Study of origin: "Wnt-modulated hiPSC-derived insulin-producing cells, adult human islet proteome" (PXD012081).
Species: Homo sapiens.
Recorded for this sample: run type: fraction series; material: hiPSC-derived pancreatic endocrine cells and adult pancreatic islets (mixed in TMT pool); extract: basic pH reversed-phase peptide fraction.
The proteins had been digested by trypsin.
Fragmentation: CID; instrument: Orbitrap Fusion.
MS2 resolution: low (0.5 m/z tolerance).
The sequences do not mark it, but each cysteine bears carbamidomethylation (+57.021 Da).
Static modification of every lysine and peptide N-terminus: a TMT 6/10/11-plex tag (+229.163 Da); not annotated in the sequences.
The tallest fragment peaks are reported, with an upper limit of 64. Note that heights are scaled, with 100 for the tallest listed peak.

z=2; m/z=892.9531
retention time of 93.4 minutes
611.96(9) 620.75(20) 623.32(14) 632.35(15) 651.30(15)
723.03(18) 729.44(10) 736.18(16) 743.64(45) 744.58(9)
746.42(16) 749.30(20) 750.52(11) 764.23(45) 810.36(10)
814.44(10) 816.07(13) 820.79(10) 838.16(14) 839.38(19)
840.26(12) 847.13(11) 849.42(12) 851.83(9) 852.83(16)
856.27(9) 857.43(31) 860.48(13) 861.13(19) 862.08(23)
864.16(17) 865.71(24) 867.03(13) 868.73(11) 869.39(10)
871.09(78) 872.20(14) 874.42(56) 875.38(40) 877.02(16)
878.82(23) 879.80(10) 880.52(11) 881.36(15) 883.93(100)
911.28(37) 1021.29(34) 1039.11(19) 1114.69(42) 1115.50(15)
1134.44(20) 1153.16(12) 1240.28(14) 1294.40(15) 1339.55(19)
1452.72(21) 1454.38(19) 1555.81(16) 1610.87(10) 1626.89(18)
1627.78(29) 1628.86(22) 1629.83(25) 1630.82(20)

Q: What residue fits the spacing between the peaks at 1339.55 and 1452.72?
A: The gap amounts to 113.17; the matching residue is leucine or isoleucine (L/I) at residue mass 113.08.

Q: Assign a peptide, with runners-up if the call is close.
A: TCCLFQNSVIASR
P(correct): 99%

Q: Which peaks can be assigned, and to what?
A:
- y6, 632.35
- y8, 874.42
- y9, 1021.29
- y10, 1134.44
- y11, 1294.40
- y12, 1454.38
- b3, 651.30
- b4, 764.23
- b5, 911.28
- b8, 1240.28
- b9, 1339.55
- b10, 1452.72
- y8-H2O, 856.27
- a3, 623.32
- a4, 736.18
- precursor-H2O^2+, 883.93

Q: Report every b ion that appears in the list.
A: b3, b4, b5, b8, b9 and b10.

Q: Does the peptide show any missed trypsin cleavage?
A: Count: 0.